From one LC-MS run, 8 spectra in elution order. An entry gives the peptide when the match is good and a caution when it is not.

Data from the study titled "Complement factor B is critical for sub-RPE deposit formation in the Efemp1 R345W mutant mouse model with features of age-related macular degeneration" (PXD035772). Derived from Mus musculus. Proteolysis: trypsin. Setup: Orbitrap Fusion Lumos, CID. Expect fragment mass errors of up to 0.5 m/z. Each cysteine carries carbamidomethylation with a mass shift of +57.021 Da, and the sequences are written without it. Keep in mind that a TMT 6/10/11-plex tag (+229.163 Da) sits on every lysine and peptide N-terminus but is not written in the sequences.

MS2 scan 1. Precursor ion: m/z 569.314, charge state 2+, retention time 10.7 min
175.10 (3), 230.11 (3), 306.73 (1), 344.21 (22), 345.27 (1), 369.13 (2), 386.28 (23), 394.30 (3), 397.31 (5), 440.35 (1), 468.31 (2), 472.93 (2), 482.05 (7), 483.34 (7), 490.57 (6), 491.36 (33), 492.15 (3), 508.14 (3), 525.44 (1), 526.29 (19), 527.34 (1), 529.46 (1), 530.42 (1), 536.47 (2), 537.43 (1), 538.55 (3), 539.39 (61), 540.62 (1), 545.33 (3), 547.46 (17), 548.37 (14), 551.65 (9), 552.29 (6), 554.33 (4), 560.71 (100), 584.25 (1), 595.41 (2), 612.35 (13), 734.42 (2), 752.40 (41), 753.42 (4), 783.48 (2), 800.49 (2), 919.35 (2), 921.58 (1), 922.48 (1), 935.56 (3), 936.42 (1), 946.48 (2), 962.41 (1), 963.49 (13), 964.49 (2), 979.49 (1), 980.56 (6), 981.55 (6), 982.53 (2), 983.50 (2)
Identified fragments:
| m/z | ion |
|---|---|
| 175.10 | y1 |
| 386.28 | b1 |
| 483.34 | b2 |
| 526.29 | y4 |
| 527.34 | y4 iso1 |
| 560.71 | parent-H2O^2 |
| 595.41 | b3-NH3 |
| 612.35 | b3 |
| 734.42 | y6-H2O |
| 752.40 | y6 |
| 753.42 | y6 iso1 |
| 800.49 | b5 |
| 935.56 | a6 |
| 946.48 | b6-NH3 |
| 963.49 | b6 |
| 964.49 | b6 iso1 |
ID: RPETSYR
Reliability: 90%
Monoisotopic mass: 1136.6141 Da; Protein: Tenascin (Tnc, Q80YX1)

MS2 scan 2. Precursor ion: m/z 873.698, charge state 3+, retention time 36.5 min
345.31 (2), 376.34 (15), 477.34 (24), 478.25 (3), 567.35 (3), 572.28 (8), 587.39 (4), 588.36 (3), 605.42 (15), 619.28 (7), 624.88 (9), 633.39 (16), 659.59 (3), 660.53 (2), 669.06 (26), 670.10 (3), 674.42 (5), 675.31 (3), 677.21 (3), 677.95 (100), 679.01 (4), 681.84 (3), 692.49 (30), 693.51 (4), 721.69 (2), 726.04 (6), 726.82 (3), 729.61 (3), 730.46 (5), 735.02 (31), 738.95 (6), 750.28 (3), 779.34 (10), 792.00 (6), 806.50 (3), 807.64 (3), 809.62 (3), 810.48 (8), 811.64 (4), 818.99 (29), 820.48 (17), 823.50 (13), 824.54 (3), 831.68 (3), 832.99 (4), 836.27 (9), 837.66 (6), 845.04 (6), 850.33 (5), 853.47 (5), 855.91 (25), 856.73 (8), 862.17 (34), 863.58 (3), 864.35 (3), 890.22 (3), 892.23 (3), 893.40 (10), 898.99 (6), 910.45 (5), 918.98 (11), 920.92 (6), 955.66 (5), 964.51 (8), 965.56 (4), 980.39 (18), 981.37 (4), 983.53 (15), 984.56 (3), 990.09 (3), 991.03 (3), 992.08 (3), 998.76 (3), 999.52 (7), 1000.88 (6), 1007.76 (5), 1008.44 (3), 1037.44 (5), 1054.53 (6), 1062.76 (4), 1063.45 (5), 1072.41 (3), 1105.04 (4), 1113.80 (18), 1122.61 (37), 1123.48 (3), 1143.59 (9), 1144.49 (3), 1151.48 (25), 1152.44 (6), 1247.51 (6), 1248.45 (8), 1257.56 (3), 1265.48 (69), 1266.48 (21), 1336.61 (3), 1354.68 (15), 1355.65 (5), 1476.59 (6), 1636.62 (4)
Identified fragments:
| m/z | ion |
|---|---|
| 345.31 | b1 |
| 376.34 | y1 |
| 477.34 | y2 |
| 478.25 | y2 iso1 |
| 572.28 | y7^2 |
| 587.39 | y3-H2O |
| 605.42 | y3 |
| 619.28 | b4 |
| 633.39 | b11^2 |
| 674.42 | y4-H2O |
| 675.31 | y4-H2O iso1 |
| 677.95 | y9^2 |
| 681.84 | b12^2 |
| 692.49 | y4 |
| 693.51 | y4 iso1 |
| 735.02 | y10^2 |
| 738.95 | b13^2 |
| 779.34 | b5 |
| 792.00 | y11^2 |
| 806.50 | y5-NH3 |
| 818.99 | b14^2 |
| 820.48 | y12^2 |
| 823.50 | y5 |
| 824.54 | y5 iso1 |
| 836.27 | b6 |
| 893.40 | b7 |
| 898.99 | b15^2 |
| 920.92 | y15^2 |
| 964.51 | b16^2 |
| 980.39 | b8 |
| 981.37 | b8 iso1 |
| 983.53 | y6 |
| 984.56 | y6 iso1 |
| 1037.44 | b9 |
| 1122.61 | b19^2 |
| 1143.59 | y7 |
| 1144.49 | y7 iso1 |
| 1151.48 | b10 |
| 1152.44 | b10 iso1 |
| 1247.51 | b11-H2O |
| 1248.45 | b11-NH3 |
| 1257.56 | y8 |
| 1265.48 | b11 |
| 1266.48 | b11 iso1 |
| 1336.61 | y9-H2O |
| 1354.68 | y9 |
| 1355.65 | y9 iso1 |
| 1476.59 | b13 |
| 1636.62 | b14 |
ID: DGGCCGGSGNNPNCCMSQTK
Reliability: 99%
Monoisotopic mass: 2618.0806 Da; Protein: Xanthine dehydrogenase/oxidase (Xdh, Q00519)

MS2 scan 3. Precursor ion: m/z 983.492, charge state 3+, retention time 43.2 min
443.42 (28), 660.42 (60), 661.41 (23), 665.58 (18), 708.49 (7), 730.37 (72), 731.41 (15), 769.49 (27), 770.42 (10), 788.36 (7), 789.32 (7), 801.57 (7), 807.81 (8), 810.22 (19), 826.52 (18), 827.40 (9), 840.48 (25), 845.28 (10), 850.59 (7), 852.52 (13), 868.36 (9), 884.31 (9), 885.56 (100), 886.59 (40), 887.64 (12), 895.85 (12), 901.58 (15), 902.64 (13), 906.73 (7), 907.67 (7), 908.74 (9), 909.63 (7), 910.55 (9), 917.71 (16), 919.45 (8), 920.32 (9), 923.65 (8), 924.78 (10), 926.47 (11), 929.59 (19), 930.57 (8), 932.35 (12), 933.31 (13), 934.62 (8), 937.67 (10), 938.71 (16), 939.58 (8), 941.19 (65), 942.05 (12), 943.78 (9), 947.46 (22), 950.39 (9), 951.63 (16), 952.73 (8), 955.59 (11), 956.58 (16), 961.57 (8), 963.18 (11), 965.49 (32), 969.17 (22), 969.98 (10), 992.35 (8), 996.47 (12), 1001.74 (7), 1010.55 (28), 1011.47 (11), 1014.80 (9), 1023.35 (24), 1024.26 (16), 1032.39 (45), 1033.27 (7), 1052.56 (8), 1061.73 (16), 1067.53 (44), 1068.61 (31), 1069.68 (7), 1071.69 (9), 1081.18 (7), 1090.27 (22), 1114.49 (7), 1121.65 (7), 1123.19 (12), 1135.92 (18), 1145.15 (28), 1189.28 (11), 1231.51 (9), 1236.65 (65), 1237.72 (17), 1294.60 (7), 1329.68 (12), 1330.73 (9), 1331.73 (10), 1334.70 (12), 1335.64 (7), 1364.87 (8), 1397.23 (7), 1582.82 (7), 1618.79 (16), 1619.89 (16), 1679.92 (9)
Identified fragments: none made
ID: unassigned

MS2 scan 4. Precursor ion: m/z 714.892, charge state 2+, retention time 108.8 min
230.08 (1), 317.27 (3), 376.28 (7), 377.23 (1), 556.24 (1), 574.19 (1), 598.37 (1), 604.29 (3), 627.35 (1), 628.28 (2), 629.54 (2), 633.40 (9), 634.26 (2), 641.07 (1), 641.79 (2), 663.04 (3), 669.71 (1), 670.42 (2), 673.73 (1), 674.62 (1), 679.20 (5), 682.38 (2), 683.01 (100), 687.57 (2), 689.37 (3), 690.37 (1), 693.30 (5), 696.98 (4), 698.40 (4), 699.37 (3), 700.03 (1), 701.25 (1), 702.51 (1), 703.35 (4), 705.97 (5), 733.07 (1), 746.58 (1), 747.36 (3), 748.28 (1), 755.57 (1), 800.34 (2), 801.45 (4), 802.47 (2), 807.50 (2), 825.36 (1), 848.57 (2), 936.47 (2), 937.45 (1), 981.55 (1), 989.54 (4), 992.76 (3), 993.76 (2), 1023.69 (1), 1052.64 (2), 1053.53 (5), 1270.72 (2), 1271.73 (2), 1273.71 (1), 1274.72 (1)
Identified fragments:
| m/z | ion |
|---|---|
| 376.28 | y1 |
| 604.29 | y3 |
| 705.97 | parent-H2O^2 |
| 1053.53 | b7 |
ID: M[+15.9949]ATFEIDK
Reliability: 90%
Monoisotopic mass: 1427.7736 Da; Protein: Insulin-degrading enzyme (Ide, Q9JHR7)

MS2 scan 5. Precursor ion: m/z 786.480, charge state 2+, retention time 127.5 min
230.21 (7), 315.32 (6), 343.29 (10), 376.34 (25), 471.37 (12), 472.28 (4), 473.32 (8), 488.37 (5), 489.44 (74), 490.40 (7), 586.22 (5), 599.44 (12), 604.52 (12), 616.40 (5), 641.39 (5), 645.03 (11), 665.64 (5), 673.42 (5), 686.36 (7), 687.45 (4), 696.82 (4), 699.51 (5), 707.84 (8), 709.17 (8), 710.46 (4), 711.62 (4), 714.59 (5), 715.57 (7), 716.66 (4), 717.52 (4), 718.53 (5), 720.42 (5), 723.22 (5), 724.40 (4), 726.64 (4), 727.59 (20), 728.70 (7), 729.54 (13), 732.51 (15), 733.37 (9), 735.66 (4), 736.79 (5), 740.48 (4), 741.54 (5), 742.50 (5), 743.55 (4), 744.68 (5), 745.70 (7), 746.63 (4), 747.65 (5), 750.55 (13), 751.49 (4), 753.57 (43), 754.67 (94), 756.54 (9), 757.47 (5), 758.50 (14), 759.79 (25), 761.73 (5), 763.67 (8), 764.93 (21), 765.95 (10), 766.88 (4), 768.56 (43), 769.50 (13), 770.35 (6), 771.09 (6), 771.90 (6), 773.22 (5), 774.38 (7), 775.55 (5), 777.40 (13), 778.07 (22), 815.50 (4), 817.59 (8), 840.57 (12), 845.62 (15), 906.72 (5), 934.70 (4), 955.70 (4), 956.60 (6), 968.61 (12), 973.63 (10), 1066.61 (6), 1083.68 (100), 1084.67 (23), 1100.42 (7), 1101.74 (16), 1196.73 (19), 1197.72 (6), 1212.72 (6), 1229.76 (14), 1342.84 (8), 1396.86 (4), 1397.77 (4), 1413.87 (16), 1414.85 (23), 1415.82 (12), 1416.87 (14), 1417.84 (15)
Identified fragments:
| m/z | ion |
|---|---|
| 315.32 | a1 |
| 343.29 | b1 |
| 376.34 | y1 |
| 471.37 | b2 |
| 472.28 | b2 iso1 |
| 489.44 | y2 |
| 490.40 | y2 iso1 |
| 599.44 | b3 |
| 604.52 | y3 |
| 699.51 | a4 |
| 710.46 | b4-NH3 |
| 714.59 | y4-H2O |
| 715.57 | y4-NH3 |
| 716.66 | y4-NH3 iso1 |
| 727.59 | b4 |
| 728.70 | b4 iso1 |
| 732.51 | y4 |
| 733.37 | y4 iso1 |
| 777.40 | parent-H2O^2 |
| 840.57 | b5 |
| 845.62 | y5 |
| 955.70 | y6-H2O |
| 956.60 | y6-NH3 |
| 968.61 | b6 |
| 973.63 | y6 |
| 1066.61 | b7-NH3 |
| 1083.68 | b7 |
| 1101.74 | y7 |
| 1196.73 | b8 |
| 1197.72 | b8 iso1 |
| 1212.72 | y8-NH3 |
| 1229.76 | y8 |
ID: LQQQLQDIK
Reliability: 99%
Monoisotopic mass: 1570.9448 Da; Protein: E3 ubiquitin-protein ligase MIB1 (Mib1, Q80SY4)

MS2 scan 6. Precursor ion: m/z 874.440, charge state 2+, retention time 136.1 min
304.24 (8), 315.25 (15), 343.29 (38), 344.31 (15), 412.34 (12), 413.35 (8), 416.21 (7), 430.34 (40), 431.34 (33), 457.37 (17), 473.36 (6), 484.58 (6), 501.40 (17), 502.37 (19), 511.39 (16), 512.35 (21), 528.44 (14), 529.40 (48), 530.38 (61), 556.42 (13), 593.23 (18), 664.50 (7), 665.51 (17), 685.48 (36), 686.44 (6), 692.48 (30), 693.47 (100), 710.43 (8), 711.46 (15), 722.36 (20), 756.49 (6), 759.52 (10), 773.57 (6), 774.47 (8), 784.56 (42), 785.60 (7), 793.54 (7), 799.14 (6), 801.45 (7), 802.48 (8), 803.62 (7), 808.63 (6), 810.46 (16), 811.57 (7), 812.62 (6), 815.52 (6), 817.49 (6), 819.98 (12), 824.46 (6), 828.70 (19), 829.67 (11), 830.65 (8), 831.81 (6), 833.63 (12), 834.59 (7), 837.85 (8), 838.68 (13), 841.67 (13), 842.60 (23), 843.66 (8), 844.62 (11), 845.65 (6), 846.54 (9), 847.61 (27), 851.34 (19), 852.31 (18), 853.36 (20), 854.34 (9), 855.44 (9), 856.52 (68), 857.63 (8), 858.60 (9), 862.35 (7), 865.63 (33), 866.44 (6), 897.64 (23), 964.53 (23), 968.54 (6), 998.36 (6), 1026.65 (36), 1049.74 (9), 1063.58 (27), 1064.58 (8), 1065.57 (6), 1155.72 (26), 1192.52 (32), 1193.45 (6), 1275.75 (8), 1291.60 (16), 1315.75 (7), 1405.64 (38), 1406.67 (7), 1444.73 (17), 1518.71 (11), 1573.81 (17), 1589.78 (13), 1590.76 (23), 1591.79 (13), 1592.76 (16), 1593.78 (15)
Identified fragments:
| m/z | ion |
|---|---|
| 304.24 | y2 |
| 315.25 | a1 |
| 343.29 | b1 |
| 416.21 | y3-NH3 |
| 457.37 | b2 |
| 528.44 | a3 |
| 556.42 | b3 |
| 593.23 | y4 |
| 685.48 | b4 |
| 686.44 | b4 iso1 |
| 722.36 | y5 |
| 756.49 | a5 |
| 784.56 | b5 |
| 785.60 | b5 iso1 |
| 851.34 | y6 |
| 865.63 | parent-H2O^2 |
| 897.64 | b6 |
| 964.53 | y7 |
| 1026.65 | b7 |
| 1063.58 | y8 |
| 1064.58 | y8 iso1 |
| 1155.72 | b8 |
| 1192.52 | y9 |
| 1193.45 | y9 iso1 |
| 1291.60 | y10 |
| 1315.75 | b9 |
| 1405.64 | y11 |
| 1406.67 | y11 iso1 |
| 1444.73 | b10 |
| 1573.81 | b11 |
ID: LNVEVIEECEER
Reliability: 99%
Monoisotopic mass: 1746.8661 Da; Protein: Cone cGMP-specific 3',5'-cyclic phosphodiesterase subunit alpha' (Pde6c, Q91ZQ1)

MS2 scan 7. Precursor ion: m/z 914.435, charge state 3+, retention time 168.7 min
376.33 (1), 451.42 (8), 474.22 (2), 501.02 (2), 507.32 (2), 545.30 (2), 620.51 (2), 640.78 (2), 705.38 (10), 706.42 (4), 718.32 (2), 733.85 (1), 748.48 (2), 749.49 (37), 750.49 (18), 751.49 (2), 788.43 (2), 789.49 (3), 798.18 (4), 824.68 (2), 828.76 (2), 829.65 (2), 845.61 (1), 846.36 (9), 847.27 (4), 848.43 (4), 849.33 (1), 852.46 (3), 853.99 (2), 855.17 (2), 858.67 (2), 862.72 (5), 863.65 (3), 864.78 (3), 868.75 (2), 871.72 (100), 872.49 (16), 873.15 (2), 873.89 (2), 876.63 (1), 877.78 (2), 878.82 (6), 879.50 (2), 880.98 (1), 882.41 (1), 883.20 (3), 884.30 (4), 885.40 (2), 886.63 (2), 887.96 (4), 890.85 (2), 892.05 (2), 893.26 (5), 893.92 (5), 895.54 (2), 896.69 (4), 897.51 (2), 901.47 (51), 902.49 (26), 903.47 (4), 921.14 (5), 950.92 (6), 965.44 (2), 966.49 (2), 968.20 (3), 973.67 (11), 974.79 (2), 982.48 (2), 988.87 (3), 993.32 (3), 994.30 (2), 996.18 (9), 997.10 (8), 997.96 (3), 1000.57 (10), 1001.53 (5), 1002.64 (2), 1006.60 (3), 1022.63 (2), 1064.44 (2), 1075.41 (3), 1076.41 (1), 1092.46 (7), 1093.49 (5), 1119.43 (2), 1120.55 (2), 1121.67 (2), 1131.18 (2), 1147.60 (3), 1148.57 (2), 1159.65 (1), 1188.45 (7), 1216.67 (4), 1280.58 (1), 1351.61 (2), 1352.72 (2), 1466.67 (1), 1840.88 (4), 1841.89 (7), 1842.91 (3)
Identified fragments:
| m/z | ion |
|---|---|
| 451.42 | y8^2 |
| 545.30 | y5 |
| 705.38 | y6 |
| 706.42 | y6 iso1 |
| 749.49 | b5 |
| 750.49 | b5 iso1 |
| 846.36 | b6 |
| 847.27 | b6 iso1 |
| 871.72 | b13^2 |
| 901.47 | y8 |
| 902.49 | y8 iso1 |
| 921.14 | b14^2 |
| 1000.57 | y9 |
| 1001.53 | y9 iso1 |
| 1006.60 | b7 |
| 1120.55 | b8 |
| 1121.67 | b8 iso1 |
| 1147.60 | y10 |
| 1148.57 | y10 iso1 |
| 1466.67 | b11 |
| 1840.88 | b14 |
ID: TFTGLPCNCADQFVPVCAQNGR
Reliability: 90%
Monoisotopic mass: 2740.2723 Da; Protein: Reversion-inducing cysteine-rich protein with Kazal motifs (Reck, Q9Z0J1)

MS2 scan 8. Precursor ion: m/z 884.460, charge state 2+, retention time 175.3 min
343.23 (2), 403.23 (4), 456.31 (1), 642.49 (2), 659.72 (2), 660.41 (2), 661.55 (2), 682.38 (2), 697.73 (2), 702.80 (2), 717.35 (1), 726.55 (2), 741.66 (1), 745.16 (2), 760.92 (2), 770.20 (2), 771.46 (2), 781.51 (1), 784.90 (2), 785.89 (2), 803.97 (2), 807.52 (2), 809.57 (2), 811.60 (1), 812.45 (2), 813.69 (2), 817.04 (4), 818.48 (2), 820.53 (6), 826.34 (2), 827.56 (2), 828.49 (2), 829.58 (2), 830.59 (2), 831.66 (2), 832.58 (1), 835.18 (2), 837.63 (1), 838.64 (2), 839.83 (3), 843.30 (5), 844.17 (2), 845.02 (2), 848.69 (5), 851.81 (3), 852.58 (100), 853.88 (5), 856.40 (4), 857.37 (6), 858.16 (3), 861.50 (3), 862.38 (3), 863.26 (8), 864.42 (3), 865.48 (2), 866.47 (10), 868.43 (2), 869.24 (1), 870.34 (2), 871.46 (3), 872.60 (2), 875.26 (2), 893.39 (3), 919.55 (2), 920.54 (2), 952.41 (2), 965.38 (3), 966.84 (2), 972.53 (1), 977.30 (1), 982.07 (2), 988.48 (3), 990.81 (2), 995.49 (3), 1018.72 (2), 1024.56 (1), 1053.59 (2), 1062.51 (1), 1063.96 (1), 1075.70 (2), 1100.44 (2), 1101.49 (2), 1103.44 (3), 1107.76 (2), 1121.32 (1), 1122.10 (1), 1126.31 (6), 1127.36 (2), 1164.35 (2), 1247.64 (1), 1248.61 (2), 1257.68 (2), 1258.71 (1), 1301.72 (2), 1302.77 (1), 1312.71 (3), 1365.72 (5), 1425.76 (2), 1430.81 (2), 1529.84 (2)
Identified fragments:
| m/z | ion |
|---|---|
| 343.23 | b1 |
| 403.23 | y3 |
| 771.46 | b5-H2O |
| 1103.44 | b8 |
| 1312.71 | y11 |
| 1365.72 | b10 |
| 1425.76 | y12 |
ID: LIGEM[+15.9949]NSLFDEVR
Reliability: 90%
Monoisotopic mass: 1766.9076 Da; Protein: Syntaxin-18 (Stx18, Q8VDS8)